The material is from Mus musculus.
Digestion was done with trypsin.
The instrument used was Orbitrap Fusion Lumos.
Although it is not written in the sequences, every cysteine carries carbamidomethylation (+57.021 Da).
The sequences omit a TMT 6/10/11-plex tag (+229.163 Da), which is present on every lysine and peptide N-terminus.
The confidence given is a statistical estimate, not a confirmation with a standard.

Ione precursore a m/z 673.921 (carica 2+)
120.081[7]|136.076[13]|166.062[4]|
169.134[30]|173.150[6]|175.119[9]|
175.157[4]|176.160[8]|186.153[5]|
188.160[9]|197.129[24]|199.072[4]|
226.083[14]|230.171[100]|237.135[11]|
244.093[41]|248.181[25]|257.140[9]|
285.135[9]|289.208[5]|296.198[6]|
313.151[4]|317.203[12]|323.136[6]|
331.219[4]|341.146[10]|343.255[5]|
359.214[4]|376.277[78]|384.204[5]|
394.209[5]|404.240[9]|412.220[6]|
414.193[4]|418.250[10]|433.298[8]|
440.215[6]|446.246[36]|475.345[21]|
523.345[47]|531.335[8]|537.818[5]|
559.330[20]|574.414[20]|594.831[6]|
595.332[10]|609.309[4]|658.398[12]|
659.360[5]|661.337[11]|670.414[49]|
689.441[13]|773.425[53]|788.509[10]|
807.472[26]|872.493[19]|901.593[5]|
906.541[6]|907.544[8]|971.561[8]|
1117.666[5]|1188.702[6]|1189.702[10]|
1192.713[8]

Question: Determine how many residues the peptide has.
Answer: 8 residues long.

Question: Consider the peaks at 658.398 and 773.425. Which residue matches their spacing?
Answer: Measured gap 115.027 versus residue mass 115.027: a match to aspartate (D).

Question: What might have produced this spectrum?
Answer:
1. SEIVDVVK (99%)

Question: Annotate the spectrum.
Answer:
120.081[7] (none)|136.076[13] (none)|166.062[4] (none)|
169.134[30] (none)|173.150[6] (none)|175.119[9] (none)|
175.157[4] (none)|176.160[8] (none)|186.153[5] (none)|
188.160[9] (none)|197.129[24] (none)|199.072[4] (none)|
226.083[14] (none)|230.171[100] (whole tag)|237.135[11] (none)|
244.093[41] (none)|248.181[25] (none)|257.140[9] (none)|
285.135[9] (none)|289.208[5] (a1)|296.198[6] (none)|
313.151[4] (none)|317.203[12] (b1)|323.136[6] (none)|
331.219[4] (none)|341.146[10] (none)|343.255[5] (none)|
359.214[4] (none)|376.277[78] (y1)|384.204[5] (none)|
394.209[5] (none)|404.240[9] (none)|412.220[6] (none)|
414.193[4] (none)|418.250[10] (a2)|433.298[8] (none)|
440.215[6] (none)|446.246[36] (b2)|475.345[21] (y2)|
523.345[47] (none)|531.335[8] (a3)|537.818[5] (none)|
559.330[20] (b3)|574.414[20] (y3)|594.831[6] (none)|
595.332[10] (none)|609.309[4] (none)|658.398[12] (b4)|
659.360[5] (none)|661.337[11] (none)|670.414[49] (none)|
689.441[13] (y4)|773.425[53] (b5)|788.509[10] (y5)|
807.472[26] (none)|872.493[19] (b6)|901.593[5] (y6)|
906.541[6] (none)|907.544[8] (none)|971.561[8] (b7)|
1117.666[5] (none)|1188.702[6] (none)|1189.702[10] (none)|
1192.713[8] (none)

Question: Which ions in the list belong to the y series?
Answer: y1, y2, y3, y4, y5 and y6.

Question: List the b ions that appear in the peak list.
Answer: b1, b2, b3, b4, b5, b6 and b7.